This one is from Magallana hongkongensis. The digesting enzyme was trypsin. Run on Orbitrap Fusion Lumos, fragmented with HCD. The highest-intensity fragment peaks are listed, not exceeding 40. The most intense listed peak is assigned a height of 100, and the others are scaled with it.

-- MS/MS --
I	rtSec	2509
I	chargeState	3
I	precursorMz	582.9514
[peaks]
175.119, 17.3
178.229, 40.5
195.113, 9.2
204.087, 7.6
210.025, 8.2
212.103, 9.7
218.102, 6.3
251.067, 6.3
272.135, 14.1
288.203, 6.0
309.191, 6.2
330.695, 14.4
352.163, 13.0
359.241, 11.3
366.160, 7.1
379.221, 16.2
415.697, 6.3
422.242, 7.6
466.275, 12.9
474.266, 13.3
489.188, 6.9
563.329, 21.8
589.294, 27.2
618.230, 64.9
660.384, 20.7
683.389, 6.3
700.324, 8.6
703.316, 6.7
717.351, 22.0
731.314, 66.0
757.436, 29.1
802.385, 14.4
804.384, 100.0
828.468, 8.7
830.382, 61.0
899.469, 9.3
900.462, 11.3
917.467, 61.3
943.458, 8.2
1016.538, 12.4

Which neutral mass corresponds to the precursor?
Using (m/z − 1.00728) × 3, the mass is 1745.832 Da.

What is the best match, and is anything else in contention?
RN(deam)GC(cam)EIVLSQDDAIR [0.99]

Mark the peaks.
175.119: y1
288.203: y2
359.241: y3
474.266: y4
589.294: y5
717.351: y6
804.384: y7
917.467: y8
1016.538: y9
272.135: b2
489.188: b4
618.230: b5
731.314: b6
366.160: b6++
830.382: b7
415.697: b7++
943.458: b8
700.324: y6-NH3
703.316: a6
802.385: a7

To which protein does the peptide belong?
Uncharacterized protein (A0A8W8KRY8, Magallana gigas), residues 229 to 243 (other genes whose proteins hold it: 1).